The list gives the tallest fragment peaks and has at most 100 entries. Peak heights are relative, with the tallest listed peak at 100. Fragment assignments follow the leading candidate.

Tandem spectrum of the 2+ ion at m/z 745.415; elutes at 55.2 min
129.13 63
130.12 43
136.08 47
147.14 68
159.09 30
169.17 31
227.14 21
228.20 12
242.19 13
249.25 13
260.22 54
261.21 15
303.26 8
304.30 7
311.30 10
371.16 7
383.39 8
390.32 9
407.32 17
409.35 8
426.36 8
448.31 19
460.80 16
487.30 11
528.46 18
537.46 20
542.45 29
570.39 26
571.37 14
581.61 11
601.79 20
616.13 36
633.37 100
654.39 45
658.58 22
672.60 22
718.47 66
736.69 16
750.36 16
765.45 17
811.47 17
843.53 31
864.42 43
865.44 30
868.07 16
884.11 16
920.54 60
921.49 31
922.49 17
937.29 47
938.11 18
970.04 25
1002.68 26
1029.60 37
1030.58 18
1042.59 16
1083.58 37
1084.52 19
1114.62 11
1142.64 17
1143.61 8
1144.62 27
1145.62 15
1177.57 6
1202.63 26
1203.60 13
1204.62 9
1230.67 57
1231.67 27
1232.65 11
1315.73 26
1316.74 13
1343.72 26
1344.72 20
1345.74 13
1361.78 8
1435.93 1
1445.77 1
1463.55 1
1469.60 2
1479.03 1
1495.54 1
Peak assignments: 147.14 [y1], 260.22 [y2], 407.32 [y3], 570.39 [y4], 1042.59 [y8], 1361.78 [y10], 448.31 [b3], 920.54 [b7], 460.80 [b7++], 1083.58 [b8], 542.45 [b8++], 1230.67 [b9], 616.13 [b9++], 1343.72 [b10], 129.13 [y1-H2O], 242.19 [y2-H2O], 390.32 [y3-NH3], 528.46 [b4-NH3], 1202.63 [a9], 1315.73 [a10], 672.60 [b10++ or y10-H2O++], 736.69 [prec-H2O++], 136.08 [immonium Y], 921.49 [b7 13C], 1084.52 [b8 13C], 1231.67 [b9 13C]
Call: KYRPLFDYFLK
Estimated confidence: 99%
Bonds covered: 6 of 10
From protein: Isoleucine--tRNA ligase, cytoplasmic (IARS1, P41252)
Species: Homo sapiens
Neutral mass: 1488.815 Da

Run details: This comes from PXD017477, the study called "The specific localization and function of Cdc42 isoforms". The origin of the sample is Homo sapiens. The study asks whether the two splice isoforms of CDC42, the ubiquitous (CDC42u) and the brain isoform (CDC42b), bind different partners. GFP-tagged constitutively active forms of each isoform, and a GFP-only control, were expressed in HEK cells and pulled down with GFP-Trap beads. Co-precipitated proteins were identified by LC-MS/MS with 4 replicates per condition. Sample details: strain: HEK; material: cell lysate; extract: GFP-Trap immunoprecipitation, on-bead trypsin/LysC digest; time: 2 days after transfection. Proteins were cut into peptides with trypsin. Note that the data were acquired on Orbitrap Fusion with HCD fragmentation. Fragment m/z values are accurate only to about 0.5.